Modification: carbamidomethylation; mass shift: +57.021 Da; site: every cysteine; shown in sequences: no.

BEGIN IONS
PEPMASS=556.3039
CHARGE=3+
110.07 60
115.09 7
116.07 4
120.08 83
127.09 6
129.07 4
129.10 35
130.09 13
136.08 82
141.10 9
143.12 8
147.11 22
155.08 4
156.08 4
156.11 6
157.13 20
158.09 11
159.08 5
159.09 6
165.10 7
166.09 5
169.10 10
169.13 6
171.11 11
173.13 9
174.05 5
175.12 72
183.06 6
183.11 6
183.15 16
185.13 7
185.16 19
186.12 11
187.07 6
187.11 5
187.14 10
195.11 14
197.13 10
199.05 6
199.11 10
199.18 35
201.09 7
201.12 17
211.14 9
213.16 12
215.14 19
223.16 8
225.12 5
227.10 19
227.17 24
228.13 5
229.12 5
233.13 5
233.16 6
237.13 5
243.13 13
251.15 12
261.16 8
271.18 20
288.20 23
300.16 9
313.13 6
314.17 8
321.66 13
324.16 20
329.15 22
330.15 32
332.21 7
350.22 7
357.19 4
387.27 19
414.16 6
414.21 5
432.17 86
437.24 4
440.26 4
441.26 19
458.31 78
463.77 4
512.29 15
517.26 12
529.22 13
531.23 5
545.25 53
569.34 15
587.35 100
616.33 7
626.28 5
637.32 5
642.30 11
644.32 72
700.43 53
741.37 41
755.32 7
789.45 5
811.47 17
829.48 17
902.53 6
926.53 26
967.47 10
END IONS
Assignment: MYHIVPPEIEAVIR
ID confidence: 0.99
Other possibilities: none
Modified residues: none | Elemental formula: C77H123N19O20S | Calculated mass: 1665.8912 Da | Share of listed intensity explained: 65% | Bonds covered: 11 of 13 | Order not fixed by the main ion series: M1-H3
Labelled peaks: [(175.12, "y1 +R"), (288.20, "y2 +I"), (387.27, "y3 +V"), (458.31, "y4 +A"), (587.35, "y5 +E"), (700.43, "y6 +I"), (829.48, "y7 +E"), (926.53, "y8 +P"), (463.77, "y8++"), (512.29, "y9++ +P"), (432.17, "b3 +MYH"), (545.25, "b4 +I"), (644.32, "b5 +V"), (741.37, "b6 +P"), (967.47, "b8 +PE"), (158.09, "y1-NH3"), (271.18, "y2-NH3"), (569.34, "y5-H2O"), (811.47, "y7-H2O"), (414.16, "b3-H2O"), (517.26, "a4"), (616.33, "a5"), (143.12, "int AV-CO"), (169.13, "int VP-CO"), (171.11, "int AV"), (185.16, "int IV-CO"), (195.11, "int PP"), (197.13, "int VP"), (199.11, "int PE-CO"), (201.09, "int EA"), (213.16, "int IV"), (215.14, "int EI-CO"), (223.16, "int HI-CO"), (225.12, "int EI-H2O"), (227.10, "int PE"), (243.13, "int EI"), (251.15, "int HI"), (300.16, "int EAV"), (314.17, "int IEA"), (324.16, "int PPE"), (350.22, "int HIV"), (414.21, "int YHI"), (437.24, "int PPEI"), (637.32, "int PPEIEA"), (110.07, "H immonium"), (136.08, "Y immonium")]

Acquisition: Organisms in this study: Spodoptera frugiperda and Trichoplusia ni. Conditions of this sample: strain: Sf21; material: cells; extract: tryptic peptides, high pH reversed-phase prefractionated; method: MaxQuant Andromeda peak list, HCD FTMS. Enzyme: trypsin. Note that fragments of known charge are reported as if singly charged.